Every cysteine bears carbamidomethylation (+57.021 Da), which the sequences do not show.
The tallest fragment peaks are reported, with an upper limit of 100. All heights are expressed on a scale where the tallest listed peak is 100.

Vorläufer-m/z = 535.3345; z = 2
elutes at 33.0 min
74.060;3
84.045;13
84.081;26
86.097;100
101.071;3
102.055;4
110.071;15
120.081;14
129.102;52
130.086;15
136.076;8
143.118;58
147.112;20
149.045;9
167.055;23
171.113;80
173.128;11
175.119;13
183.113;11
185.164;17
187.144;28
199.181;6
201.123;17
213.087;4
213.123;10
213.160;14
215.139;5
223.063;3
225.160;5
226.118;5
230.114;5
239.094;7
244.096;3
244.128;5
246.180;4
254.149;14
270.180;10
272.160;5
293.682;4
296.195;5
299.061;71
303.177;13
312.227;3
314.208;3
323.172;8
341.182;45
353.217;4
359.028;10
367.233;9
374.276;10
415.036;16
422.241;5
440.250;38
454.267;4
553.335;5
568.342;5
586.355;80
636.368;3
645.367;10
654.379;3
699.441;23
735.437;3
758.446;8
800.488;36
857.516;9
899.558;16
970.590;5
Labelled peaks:
mz,ion
147.112,y1
246.180,y2
374.276,y3
586.355,y5
293.682,y5++
699.441,y6
800.488,y7
899.558,y8
970.590,y9
171.113,b2
270.180,b3
129.102,y1-H2O
130.086,y1-NH3
568.342,y5-H2O
353.217,b4-H2O
143.118,a2
173.128,internal VT-CO
183.113,internal VT-H2O
187.144,internal TL-CO
201.123,internal VT
213.087,internal PD
215.139,internal TL
244.128,internal DK
254.149,internal AVT-H2O
272.160,internal AVT
296.195,internal VTL-H2O
314.208,internal VTL
341.182,internal PDK
440.250,internal PDKV
454.267,internal LPDK
74.060,imm. T
84.081,imm. K-NH3
86.097,imm. L/I
Ranked matches:
- VAVTLPDKVK (very high, 99%)
Molecular formula: C49H88N12O14; Calculated monoisotopic mass: 1068.6543 Da; Mass error: +0.1 ppm; Bonds covered: 8 of 9; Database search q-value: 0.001

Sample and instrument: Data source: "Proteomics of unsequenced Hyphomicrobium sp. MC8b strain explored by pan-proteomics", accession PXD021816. The sample under study is from Hyphomicrobium sp. MC8b. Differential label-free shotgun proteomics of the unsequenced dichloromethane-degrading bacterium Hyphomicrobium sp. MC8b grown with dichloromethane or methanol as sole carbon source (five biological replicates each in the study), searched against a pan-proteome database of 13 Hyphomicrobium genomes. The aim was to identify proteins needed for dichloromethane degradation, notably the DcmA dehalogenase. The sample: strain: MC8b; material: cells; medium: mineral minimal medium; time: exponential phase; genome: PRJEB40967. The peptides result from digestion with trypsin. Spectra from Q Exactive HF.